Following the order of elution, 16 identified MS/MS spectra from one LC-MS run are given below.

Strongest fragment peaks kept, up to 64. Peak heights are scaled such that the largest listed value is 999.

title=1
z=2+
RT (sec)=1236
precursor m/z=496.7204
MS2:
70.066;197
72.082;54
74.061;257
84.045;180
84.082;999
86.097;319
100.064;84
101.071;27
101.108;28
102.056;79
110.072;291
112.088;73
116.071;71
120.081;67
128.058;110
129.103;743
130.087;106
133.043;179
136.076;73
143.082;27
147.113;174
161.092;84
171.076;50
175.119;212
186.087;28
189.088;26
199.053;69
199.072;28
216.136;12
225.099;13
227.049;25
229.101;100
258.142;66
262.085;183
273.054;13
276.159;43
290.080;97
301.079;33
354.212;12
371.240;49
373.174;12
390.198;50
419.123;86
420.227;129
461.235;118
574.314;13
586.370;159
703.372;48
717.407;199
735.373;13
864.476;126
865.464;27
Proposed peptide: C[+57.0215]EEIANEK
Conf.: confident, 99%
Cleavages seen: 6 of 7
Observed mass: 991.426 Da
Residues the ladder does not order: C1-E2
Fragment assignments: {"immonium E-H2O": 84.045, "immonium K-NH3": 84.082, "immonium L/I": 86.097, "immonium K": 101.108, "immonium E": 102.056, "y1-H2O": 129.103, "y1-NH3": 130.087, "a1": 133.043, "y1": 147.113, "y2-H2O": 258.142, "a2": 262.085, "y2": 276.159, "b2": 290.080, "y3-NH3": 373.174, "y3": 390.198, "b3": 419.123, "y4": 461.235, "y5": 574.314, "y6": 703.372}

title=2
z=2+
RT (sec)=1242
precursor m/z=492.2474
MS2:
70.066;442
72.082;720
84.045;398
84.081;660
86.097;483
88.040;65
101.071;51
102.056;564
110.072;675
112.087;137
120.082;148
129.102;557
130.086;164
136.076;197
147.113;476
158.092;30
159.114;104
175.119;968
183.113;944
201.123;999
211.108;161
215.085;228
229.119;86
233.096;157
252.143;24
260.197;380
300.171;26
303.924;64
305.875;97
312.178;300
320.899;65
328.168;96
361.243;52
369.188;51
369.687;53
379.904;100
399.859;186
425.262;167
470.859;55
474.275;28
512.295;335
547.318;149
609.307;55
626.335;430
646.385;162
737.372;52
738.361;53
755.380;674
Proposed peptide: EVENSLHR
Conf.: confident, 99%
Cleavages seen: 6 of 7
Observed mass: 982.480 Da
Residues the ladder does not order: E1-V2
Fragment assignments: {"immonium V": 72.082, "immonium E-H2O": 84.045, "immonium L/I": 86.097, "a1": 102.056, "immonium H": 110.072, "immonium R-NH3": 112.087, "y1-NH3": 158.092, "y1": 175.119, "a2": 201.123, "b2-H2O": 211.108, "b2": 229.119, "y2": 312.178, "y6-H2O 2+": 369.188, "y3": 425.262, "y4": 512.295, "y5-NH3": 609.307, "y5": 626.335, "y6-H2O": 737.372, "y6": 755.380}

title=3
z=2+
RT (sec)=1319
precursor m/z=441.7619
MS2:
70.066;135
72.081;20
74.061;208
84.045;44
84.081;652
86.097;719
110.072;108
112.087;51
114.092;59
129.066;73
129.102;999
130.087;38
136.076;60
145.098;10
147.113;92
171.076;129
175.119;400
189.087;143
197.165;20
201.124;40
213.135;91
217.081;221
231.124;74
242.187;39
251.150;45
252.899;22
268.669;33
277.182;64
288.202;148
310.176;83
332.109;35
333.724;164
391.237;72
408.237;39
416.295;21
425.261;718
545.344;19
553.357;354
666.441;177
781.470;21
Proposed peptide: TDLKHLR
Conf.: confident, 99%
Cleavages seen: 6 of 6
Observed mass: 881.509 Da
Residues the ladder does not order: none
Fragment assignments: {"a1": 74.061, "immonium K-NH3": 84.081, "immonium L/I": 86.097, "immonium H": 110.072, "immonium R-NH3": 112.087, "y1": 175.119, "a2": 189.087, "b2": 217.081, "int(LK)": 242.187, "int(HL)": 251.150, "y4-NH3 2+": 268.669, "y4 2+": 277.182, "y2": 288.202, "y5 2+": 333.724, "y6 2+": 391.237, "y3-NH3": 408.237, "y3": 425.261, "y4": 553.357, "y5": 666.441, "y6": 781.470}

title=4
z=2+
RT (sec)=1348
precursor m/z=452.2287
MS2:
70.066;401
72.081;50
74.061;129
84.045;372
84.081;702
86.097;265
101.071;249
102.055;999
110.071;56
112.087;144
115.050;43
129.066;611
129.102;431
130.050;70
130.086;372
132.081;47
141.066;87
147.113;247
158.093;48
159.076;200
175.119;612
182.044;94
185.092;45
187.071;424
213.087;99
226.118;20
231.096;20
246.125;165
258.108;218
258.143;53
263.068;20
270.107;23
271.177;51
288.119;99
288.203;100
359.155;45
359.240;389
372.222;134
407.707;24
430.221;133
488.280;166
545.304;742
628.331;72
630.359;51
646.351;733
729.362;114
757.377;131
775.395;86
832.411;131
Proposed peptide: AGETGEALR
Conf.: confident, 99%
Cleavages seen: 8 of 8
Observed mass: 902.443 Da
Residues the ladder does not order: none
Fragment assignments: {"immonium T": 74.061, "immonium E-H2O": 84.045, "immonium L/I": 86.097, "a2": 101.071, "immonium E": 102.055, "immonium R-NH3": 112.087, "b2": 129.066, "int(TG-H2O)": 141.066, "y1-NH3": 158.093, "int(TG)": 159.076, "y1": 175.119, "int(GE)": 187.071, "int(ET-H2O)": 213.087, "int(ET)": 231.096, "b3": 258.108, "int(GET-H2O)": 270.107, "y2-NH3": 271.177, "int(GET)": 288.119, "y2": 288.203, "b4": 359.155, "y3": 359.240, "y8-H2O 2+": 407.707, "y4": 488.280, "y5": 545.304, "y6": 646.351, "y7-H2O": 757.377, "y7": 775.395, "y8": 832.411}

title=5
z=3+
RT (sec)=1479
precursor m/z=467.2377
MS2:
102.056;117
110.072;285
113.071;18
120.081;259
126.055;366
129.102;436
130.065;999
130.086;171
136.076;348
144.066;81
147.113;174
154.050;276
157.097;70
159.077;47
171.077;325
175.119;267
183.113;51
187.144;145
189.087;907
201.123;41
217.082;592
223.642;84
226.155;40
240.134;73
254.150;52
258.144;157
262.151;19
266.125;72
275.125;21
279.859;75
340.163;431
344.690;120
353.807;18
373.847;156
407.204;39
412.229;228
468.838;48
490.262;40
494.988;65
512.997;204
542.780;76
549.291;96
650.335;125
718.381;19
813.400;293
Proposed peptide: SEVGTIYTHHQK
Conf.: confident, 99%
Cleavages seen: 7 of 11
Observed mass: 1398.691 Da
Residues the ladder does not order: S1-E2, G4-I6, H10-Q11
Fragment assignments: {"immonium E": 102.056, "immonium H": 110.072, "y1-H2O": 129.102, "y1-NH3": 130.086, "immonium Y": 136.076, "y1": 147.113, "int(VG)": 157.097, "int(GT)": 159.077, "a2": 189.087, "b2": 217.082, "y2-NH3": 258.144, "int(HQ)": 266.125, "int(HH)": 275.125, "y6 2+": 407.204, "y3": 412.229, "y9 2+": 542.780, "y4": 549.291, "y5": 650.335, "y6": 813.400}

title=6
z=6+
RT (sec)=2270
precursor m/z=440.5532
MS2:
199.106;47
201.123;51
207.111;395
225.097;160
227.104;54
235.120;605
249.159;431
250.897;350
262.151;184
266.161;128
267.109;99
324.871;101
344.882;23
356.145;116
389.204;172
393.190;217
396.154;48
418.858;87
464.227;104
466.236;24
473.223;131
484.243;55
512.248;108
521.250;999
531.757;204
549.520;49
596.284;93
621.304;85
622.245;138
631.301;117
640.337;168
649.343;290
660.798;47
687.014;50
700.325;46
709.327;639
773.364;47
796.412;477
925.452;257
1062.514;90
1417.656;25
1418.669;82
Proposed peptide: AYIPHSLSSHKPEEHEFKGAMSR
Conf.: confident, 99%
Cleavages seen: 11 of 22
Observed mass: 2637.276 Da
Residues the ladder does not order: A1-K11, S22-R23
Fragment assignments: {"int(PE-CO)": 199.106, "int(SL)": 201.123, "a2": 207.111, "int(HS)": 225.097, "int(PE)": 227.104, "int(PH)": 235.120, "y2": 262.151, "int(HK)": 266.161, "int(EH)": 267.109, "int(PEE)": 356.145, "y3": 393.190, "y4": 464.227, "y12 3+": 473.223, "y5": 521.250, "y9 2+": 531.757, "y10 2+": 596.284, "int(PEEHE)": 622.245, "y6": 649.343, "y11 2+": 660.798, "y12-H2O 2+": 700.325, "y12 2+": 709.327, "y7": 796.412, "y8": 925.452, "y9": 1062.514, "y12": 1417.656}

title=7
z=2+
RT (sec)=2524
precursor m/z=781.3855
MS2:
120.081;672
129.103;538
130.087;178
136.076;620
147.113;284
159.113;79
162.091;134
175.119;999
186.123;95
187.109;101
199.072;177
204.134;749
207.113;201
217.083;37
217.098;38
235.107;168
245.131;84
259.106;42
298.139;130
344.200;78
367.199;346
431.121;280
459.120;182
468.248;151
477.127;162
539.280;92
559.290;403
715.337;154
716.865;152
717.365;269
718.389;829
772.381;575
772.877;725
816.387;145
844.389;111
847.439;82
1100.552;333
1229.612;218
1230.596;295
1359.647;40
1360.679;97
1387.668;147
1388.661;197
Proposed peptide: ESVEGGREPGFLER
Conf.: fairly confident, 90%
Cleavages seen: 6 of 13
Observed mass: 1560.756 Da
Residues the ladder does not order: V3-E4, G5-R7, P9-E13
Fragment assignments: {"immonium F": 120.081, "int(SV-CO)": 159.113, "y1": 175.119, "int(SV)": 187.109, "b2-H2O": 199.072, "b2": 217.083, "b3-H2O": 298.139, "y10 2+": 559.290, "b7": 715.337, "y13 2+": 716.865, "y6": 718.389, "parent-H2O 2+": 772.381, "parent-NH3 2+": 772.877, "a8": 816.387, "b8": 844.389, "y7": 847.439, "y10-NH3": 1100.552, "y11-NH3": 1229.612, "b13": 1387.668, "b13 isotope": 1388.661}

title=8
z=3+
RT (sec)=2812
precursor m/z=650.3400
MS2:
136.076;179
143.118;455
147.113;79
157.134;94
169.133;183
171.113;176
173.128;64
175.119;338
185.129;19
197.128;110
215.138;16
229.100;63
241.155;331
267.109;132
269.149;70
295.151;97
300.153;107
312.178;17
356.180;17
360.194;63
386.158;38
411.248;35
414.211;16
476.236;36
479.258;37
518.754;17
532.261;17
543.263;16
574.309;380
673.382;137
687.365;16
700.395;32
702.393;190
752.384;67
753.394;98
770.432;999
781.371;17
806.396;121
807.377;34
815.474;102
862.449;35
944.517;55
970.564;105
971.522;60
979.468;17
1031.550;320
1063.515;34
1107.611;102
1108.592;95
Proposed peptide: GLEYIHEHTVPVYVHR
Conf.: confident, 99%
Cleavages seen: 11 of 15
Observed mass: 1947.998 Da
Residues the ladder does not order: G1-L2, Y4-I5, H6-E7, T9-V10
Fragment assignments: {"immonium Y": 136.076, "a2": 143.118, "int(VP-CO)": 169.133, "b2": 171.113, "y1": 175.119, "int(VP)": 197.128, "int(HE)": 267.109, "y2-NH3": 295.151, "b3": 300.153, "y2": 312.178, "int(PVY)": 360.194, "y3": 411.248, "int(YIH)": 414.211, "y4": 574.309, "y5": 673.382, "y11 2+": 687.365, "y6-NH3": 753.394, "y6": 770.432, "y8": 970.564, "b8": 979.468, "y9": 1107.611}

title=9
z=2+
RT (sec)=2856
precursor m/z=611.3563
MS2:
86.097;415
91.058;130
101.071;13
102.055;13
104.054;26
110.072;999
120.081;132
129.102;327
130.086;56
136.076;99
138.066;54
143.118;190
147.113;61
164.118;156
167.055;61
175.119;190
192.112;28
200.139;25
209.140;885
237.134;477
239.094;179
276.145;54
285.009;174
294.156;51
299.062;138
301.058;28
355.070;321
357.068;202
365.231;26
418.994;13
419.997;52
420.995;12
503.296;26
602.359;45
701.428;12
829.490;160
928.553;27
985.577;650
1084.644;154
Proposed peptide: HVGVGAVVGAISR
Conf.: confident, 99%
Cleavages seen: 8 of 12
Observed mass: 1220.698 Da
Residues the ladder does not order: G5-A6, G9-S12
Fragment assignments: {"immonium L/I": 86.097, "immonium H": 110.072, "y1": 175.119, "a2": 209.140, "b2": 237.134, "b3-H2O": 276.145, "b3": 294.156, "y5": 503.296, "y6": 602.359, "y7": 701.428, "y9": 829.490, "y10": 928.553, "y11": 985.577, "y12": 1084.644}

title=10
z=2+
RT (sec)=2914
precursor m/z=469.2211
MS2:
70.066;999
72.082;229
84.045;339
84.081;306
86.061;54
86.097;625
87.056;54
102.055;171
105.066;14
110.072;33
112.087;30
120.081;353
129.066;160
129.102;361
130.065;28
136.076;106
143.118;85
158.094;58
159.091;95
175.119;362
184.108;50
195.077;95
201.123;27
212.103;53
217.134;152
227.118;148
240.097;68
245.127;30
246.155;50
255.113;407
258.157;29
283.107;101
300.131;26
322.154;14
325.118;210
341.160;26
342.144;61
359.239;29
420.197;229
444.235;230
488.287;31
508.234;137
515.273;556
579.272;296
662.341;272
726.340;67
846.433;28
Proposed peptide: NPFAWM[+15.9949]R
Conf.: confident, 99%
Cleavages seen: 5 of 6
Observed mass: 936.428 Da
Residues the ladder does not order: N1-P2
Fragment assignments: {"immonium P": 70.066, "a1": 87.056, "immonium R-NH3": 112.087, "immonium F": 120.081, "y1-NH3": 158.094, "immonium W": 159.091, "y1": 175.119, "a2": 184.108, "b2-NH3": 195.077, "b2": 212.103, "y2-CH4SO": 258.157, "y2": 322.154, "b3-H2O": 341.160, "b3-NH3": 342.144, "y3-CH4SO": 444.235, "y3": 508.234, "y4-CH4SO": 515.273, "y4": 579.272, "y5-CH4SO": 662.341, "y5": 726.340}

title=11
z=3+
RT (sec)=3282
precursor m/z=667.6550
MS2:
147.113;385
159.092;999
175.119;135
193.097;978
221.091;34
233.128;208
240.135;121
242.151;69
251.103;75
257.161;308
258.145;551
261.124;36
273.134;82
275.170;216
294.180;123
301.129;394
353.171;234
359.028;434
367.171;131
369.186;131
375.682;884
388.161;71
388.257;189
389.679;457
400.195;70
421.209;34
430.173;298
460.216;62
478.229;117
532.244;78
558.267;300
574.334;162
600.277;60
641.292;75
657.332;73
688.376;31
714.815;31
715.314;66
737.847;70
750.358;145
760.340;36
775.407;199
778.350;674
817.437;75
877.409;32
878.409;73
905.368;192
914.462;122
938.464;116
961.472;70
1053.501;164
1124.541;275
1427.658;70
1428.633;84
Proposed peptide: GYKEYHVADYSNWLQK
Conf.: confident, 99%
Cleavages seen: 13 of 15
Observed mass: 1999.943 Da
Residues the ladder does not order: G1-Y2, K3-E4
Fragment assignments: {"y1": 147.113, "immonium W": 159.092, "a2": 193.097, "b2": 221.091, "int(LQ)": 242.151, "int(YS)": 251.103, "y2-H2O": 257.161, "y2-NH3": 258.145, "int(YH-CO)": 273.134, "y2": 275.170, "int(YH)": 301.129, "int(SNW)": 388.161, "y3": 388.257, "b6 2+": 389.679, "int(YHV)": 400.195, "int(YKE)": 421.209, "int(EYH)": 430.173, "b4-H2O": 460.216, "b4": 478.229, "b9 2+": 532.244, "int(KEYH)": 558.267, "y4": 574.334, "b5": 641.292, "y5": 688.376, "a6": 750.358, "b6-H2O": 760.340, "y6": 775.407, "b6": 778.350, "b7": 877.409, "y7": 938.464, "y8": 1053.501, "y9": 1124.541}

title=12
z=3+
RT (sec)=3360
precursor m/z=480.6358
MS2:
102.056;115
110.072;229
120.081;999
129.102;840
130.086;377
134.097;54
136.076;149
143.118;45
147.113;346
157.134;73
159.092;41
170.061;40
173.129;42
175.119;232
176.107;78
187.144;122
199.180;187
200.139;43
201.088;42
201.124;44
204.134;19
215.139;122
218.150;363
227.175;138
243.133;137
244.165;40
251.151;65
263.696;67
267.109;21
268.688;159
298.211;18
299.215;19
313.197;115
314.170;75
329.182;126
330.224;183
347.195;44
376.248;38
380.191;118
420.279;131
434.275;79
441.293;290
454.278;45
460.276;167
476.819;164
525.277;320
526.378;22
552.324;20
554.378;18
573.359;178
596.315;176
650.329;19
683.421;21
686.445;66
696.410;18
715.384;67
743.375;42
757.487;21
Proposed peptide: RVGKLEALLLEAK
Conf.: confident, 99%
Cleavages seen: 10 of 12
Observed mass: 1438.886 Da
Residues the ladder does not order: R1-G3
Fragment assignments: {"immonium E": 102.056, "b2-NH3 2+": 120.081, "y1-H2O": 129.102, "y1-NH3": 130.086, "y1": 147.113, "int(LL-CO)": 199.180, "y2-H2O": 200.139, "int(EA)": 201.088, "y2-NH3": 201.124, "int(LE-CO)": 215.139, "y2": 218.150, "int(LL)": 227.175, "int(LE)": 243.133, "b5-H2O 2+": 268.688, "int(ALL)": 298.211, "b3": 313.197, "int(LEA)": 314.170, "y3-H2O": 329.182, "y3": 347.195, "b8 2+": 434.275, "b4": 441.293, "y4": 460.276, "b5": 554.378, "y5": 573.359, "b6": 683.421, "y6": 686.445, "y7": 757.487}

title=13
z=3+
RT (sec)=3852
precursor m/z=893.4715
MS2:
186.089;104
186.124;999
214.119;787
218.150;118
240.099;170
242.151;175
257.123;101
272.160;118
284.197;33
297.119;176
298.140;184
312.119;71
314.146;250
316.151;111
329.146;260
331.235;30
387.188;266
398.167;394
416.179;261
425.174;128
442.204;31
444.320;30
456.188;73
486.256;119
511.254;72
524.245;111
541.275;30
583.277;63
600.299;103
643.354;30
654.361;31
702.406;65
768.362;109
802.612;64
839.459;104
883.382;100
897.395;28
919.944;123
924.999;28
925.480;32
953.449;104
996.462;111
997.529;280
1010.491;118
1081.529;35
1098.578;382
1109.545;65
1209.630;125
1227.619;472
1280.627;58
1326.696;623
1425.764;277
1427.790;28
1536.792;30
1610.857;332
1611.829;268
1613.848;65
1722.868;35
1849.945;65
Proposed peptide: NVDSIAVIQQGQVVETGTHEELIAK
Conf.: confident, 99%
Cleavages seen: 15 of 24
Observed mass: 2677.393 Da
Residues the ladder does not order: N1-V2, I5-A6, V7-Q10, G11-Q12, G17-T18, A24-K25
Fragment assignments: {"int(QG)": 186.089, "a2": 186.124, "b2": 214.119, "y2": 218.150, "int(IQ)": 242.151, "int(QQ)": 257.123, "int(SIA)": 272.160, "int(IAV)": 284.197, "int(DSI-H2O)": 298.140, "b3-NH3": 312.119, "int(QQG)": 314.146, "int(DSI)": 316.151, "b3": 329.146, "y3": 331.235, "int(DSIA)": 387.188, "b4-H2O": 398.167, "b4": 416.179, "int(QQGQ)": 442.204, "y4": 444.320, "b5-H2O": 511.254, "y10-NH3 2+": 541.275, "b6-NH3": 583.277, "b6": 600.299, "y6": 702.406, "y7": 839.459, "y17-NH3 2+": 925.480, "y9": 997.529, "y10": 1098.578, "b21-NH3 2+": 1109.545, "y11-H2O": 1209.630, "y11": 1227.619, "y12": 1326.696, "y13": 1425.764, "y14-NH3": 1536.792, "y15": 1610.857, "y17-NH3": 1849.945}

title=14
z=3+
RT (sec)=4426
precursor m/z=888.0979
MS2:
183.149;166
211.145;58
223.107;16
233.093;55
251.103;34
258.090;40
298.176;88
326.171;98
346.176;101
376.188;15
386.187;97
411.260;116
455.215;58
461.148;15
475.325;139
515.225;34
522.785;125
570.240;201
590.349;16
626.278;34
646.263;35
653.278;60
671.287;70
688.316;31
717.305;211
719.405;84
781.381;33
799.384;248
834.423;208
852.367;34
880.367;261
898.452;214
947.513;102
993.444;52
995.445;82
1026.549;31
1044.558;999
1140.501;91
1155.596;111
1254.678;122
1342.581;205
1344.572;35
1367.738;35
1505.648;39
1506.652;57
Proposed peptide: YSLFDPC[+57.0215]KEMAYIPLDEDTKVK
Conf.: confident, 99%
Cleavages seen: 11 of 21
Observed mass: 2661.272 Da
Residues the ladder does not order: Y1-S2, L3-D5, P6-E9, M10-A11, T19-K22
Fragment assignments: {"int(IP-CO)": 183.149, "int(IP)": 211.145, "a2": 223.107, "b2-H2O": 233.093, "b2": 251.103, "int(PC[+57.0215])": 258.090, "int(PLD)": 326.171, "b3-H2O": 346.176, "int(LFD)": 376.188, "int(PC[+57.0215]K)": 386.187, "int(PLDE)": 455.215, "y4": 475.325, "y9 2+": 522.785, "int(PLDED)": 570.240, "y5": 590.349, "b5": 626.278, "int(PLDEDT)": 671.287, "int(PC[+57.0215]KEMA)": 717.305, "y6": 719.405, "y7": 834.423, "y8": 947.513, "b8-H2O": 993.444, "y9-H2O": 1026.549, "y9": 1044.558, "b9": 1140.501, "b11": 1342.581, "b12": 1505.648, "b12 isotope": 1506.652}

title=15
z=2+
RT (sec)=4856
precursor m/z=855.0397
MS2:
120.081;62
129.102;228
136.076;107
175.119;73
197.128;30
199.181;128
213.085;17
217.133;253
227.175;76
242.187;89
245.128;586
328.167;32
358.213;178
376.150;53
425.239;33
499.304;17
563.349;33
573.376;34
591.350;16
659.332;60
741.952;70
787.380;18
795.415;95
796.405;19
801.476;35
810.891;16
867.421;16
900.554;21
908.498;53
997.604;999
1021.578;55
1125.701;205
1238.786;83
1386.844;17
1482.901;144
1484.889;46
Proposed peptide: IIPFIKPVVEITAIR
Conf.: confident, 99%
Cleavages seen: 8 of 14
Observed mass: 1708.065 Da
Residues the ladder does not order: P3-F4, V9-E10, I11-I14
Fragment assignments: {"immonium F": 120.081, "y1": 175.119, "int(PV)": 197.128, "a2": 199.181, "int(PF-CO)": 217.133, "b2": 227.175, "int(IK)": 242.187, "int(PF)": 245.128, "int(IPF)": 358.213, "int(PVVE)": 425.239, "y9 2+": 499.304, "y10 2+": 563.349, "y5": 573.376, "y13 2+": 741.952, "y7": 801.476, "y8": 900.554, "y9": 997.604, "y10": 1125.701, "y11": 1238.786, "y13": 1482.901}

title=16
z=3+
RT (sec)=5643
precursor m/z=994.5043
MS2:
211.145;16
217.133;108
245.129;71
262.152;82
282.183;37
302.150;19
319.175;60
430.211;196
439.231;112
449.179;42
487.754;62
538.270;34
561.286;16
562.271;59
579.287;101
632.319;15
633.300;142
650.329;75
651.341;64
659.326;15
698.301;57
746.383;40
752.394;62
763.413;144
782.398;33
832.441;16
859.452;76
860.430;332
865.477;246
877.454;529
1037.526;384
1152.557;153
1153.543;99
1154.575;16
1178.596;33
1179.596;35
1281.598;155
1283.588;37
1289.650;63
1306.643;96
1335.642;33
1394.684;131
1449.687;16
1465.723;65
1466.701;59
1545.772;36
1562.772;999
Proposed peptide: QEAHLALNPFGQIPALEDGDLTLFESR
Conf.: confident, 99%
Cleavages seen: 19 of 26
Observed mass: 2980.491 Da
Residues the ladder does not order: Q1-L5, G19-D20, F24-E25, S26-R27
Fragment assignments: {"int(IP)": 211.145, "y2-NH3": 245.129, "y2": 262.152, "int(IPA)": 282.183, "int(PFG)": 302.150, "int(PFGQ)": 430.211, "b8 2+": 439.231, "b4-NH3": 449.179, "b9 2+": 487.754, "y4": 538.270, "b10 2+": 561.286, "b5-NH3": 562.271, "b5": 579.287, "b6-H2O": 632.319, "b6-NH3": 633.300, "b6": 650.329, "y5": 651.341, "b7-NH3": 746.383, "y6": 752.394, "b7": 763.413, "b8-H2O": 859.452, "b8-NH3": 860.430, "y7": 865.477, "b8": 877.454, "y9": 1037.526, "y10": 1152.557, "b11": 1178.596, "b11 isotope": 1179.596, "y11": 1281.598, "b12": 1306.643, "y12": 1394.684, "y13": 1465.723, "y14": 1562.772}

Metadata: The specimen is from Arabidopsis thaliana. Recorded for this sample: strain: Col-0; material: roots; treatment: naphthyl acetic acid; dose: 5 µM; time: 3 days after treatment (17 days growth); medium: 0.3x Murashige and Skoog, 1% sucrose, liquid; extract: anti-GFP co-immunoprecipitation of crosslinked microsomes. The proteins underwent trypsin digestion. Which instrument? Q Exactive.